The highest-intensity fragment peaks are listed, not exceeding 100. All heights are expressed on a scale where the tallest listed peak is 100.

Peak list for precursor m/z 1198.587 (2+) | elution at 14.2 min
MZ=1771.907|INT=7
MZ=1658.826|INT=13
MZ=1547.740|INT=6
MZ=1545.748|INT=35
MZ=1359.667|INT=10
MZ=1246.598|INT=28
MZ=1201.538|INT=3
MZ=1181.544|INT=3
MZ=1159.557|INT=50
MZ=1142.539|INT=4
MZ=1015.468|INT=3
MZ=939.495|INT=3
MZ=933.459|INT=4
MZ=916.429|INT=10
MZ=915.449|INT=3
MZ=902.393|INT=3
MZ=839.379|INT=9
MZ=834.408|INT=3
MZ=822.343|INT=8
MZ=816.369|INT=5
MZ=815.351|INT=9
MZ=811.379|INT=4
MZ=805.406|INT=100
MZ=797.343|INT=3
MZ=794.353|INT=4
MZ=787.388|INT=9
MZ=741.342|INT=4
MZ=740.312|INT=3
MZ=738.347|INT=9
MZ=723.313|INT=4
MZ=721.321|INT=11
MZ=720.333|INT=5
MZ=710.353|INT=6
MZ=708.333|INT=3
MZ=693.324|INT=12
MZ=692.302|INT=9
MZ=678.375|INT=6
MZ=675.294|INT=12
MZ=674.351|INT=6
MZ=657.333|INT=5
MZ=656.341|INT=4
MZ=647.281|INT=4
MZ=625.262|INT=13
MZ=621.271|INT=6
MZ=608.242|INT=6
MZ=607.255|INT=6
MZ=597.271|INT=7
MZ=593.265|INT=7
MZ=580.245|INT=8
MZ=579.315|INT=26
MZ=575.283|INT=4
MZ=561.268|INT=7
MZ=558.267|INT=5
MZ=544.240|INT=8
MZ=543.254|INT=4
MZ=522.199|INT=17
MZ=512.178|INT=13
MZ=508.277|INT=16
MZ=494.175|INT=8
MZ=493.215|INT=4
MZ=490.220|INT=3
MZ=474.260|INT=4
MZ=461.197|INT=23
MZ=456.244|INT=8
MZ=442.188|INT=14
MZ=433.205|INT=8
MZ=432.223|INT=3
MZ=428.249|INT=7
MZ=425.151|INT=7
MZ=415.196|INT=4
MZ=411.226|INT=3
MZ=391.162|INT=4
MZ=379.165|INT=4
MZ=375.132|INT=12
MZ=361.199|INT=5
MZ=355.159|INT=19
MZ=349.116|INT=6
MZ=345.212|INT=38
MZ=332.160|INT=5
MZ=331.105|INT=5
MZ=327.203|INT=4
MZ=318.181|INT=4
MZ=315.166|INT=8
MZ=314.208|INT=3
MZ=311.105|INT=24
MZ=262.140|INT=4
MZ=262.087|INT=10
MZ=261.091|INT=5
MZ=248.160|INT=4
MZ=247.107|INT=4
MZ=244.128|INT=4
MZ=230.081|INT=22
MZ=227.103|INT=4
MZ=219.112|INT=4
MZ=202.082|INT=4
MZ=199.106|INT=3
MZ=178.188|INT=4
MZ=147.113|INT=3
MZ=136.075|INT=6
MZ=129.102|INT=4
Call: YM(+15.99)NSLLIGELSPEQPSFEPTK
Estimated confidence: confident
Alternative assignments: none
Modifications: oxidation on M2 | Calculated monoisotopic mass: 2395.1617 Da | Bond coverage: 15 of 20 | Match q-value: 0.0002 | Observed mass: 2395.159 Da | Order not shown by the fragments: Y1-M2, G8-E9, P12-E13, P15-F17
Peaks accounted for: 129.102 is y1-H2O+, 136.075 is Imm-Y, 147.113 is y1+, 199.106 is internal PT, 202.082 is internal NS, 227.103 is internal PE, 247.107 is b2-CH4SO+, 248.160 is y2+, 262.087 is internal M(+15.99)N, 311.105 is b2+, 314.208 is internal SLL, 315.166 is internal NSL, 327.203 is y3-H2O+, 331.105 is internal M(+15.99)NS-H2O, 332.160 is internal PSF, 345.212 is y3+, 349.116 is internal M(+15.99)NS, 355.159 is internal PEQ, 425.151 is b3+, 428.249 is internal NSLL, 456.244 is y4-H2O+, 474.260 is y4+, 494.175 is b4-H2O+, 512.178 is b4+, 561.268 is b5-CH4SO+, 597.271 is a5+, 607.255 is b5-H2O+, 608.242 is b5-NH3+, 625.262 is b5+, 674.351 is b6-CH4SO+, 710.353 is a6+, 720.333 is b6-H2O+, 721.321 is b6-NH3+, 738.347 is b6+, 787.388 is y7-H2O+, 805.406 is y7+, 834.408 is b7-NH3+, 915.449 is y8-H2O+, 916.429 is y8-NH3+, 933.459 is y8+, 1142.539 is y10-NH3+, 1159.557 is y10+, 1246.598 is y11+, 1359.667 is y12+, 1545.748 is y14+, 1658.826 is y15+, 1771.907 is y16+

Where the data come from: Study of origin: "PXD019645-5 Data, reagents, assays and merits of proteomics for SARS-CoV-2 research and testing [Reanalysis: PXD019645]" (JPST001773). The digestion used trypsin. MS used: Orbitrap Fusion Lumos.